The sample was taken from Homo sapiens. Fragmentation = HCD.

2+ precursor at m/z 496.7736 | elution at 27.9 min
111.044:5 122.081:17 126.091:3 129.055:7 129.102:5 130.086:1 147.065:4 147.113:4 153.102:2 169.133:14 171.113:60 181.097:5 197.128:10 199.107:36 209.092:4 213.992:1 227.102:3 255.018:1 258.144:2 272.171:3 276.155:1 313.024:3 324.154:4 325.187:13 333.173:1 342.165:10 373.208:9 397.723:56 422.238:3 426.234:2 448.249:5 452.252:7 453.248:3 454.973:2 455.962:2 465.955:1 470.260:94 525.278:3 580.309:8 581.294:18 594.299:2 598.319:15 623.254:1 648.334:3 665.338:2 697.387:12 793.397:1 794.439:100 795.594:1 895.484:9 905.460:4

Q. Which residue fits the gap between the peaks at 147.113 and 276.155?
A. Spacing 129.042 -> glutamate (E), residue mass 129.043.

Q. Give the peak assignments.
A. 147.113: y1; 276.155: y2; 373.208: y3; 470.260: y4; 598.319: y5; 697.387: y6; 794.439: y7; 397.723: y7^2; 895.484: y8; 448.249: y8^2; 199.107: b2; 129.102: y1-18; 130.086: y1-17; 258.144: y2-18; 452.252: y4-18; 580.309: y5-18; 581.294: y5-17; 181.097: b2-18; 171.113: a2; 169.133: internal-PV-28; 197.128: internal-PV; 209.092: internal-PE-18; 227.102: internal-PE; 324.154: internal-PPE; 325.187: internal-PVQ; 422.238: internal-PVQP; 426.234: internal-TPVQ; 648.334: internal-PVQPPE

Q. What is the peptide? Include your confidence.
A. PTPVQPPEK, probability 0.99

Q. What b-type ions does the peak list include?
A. b2.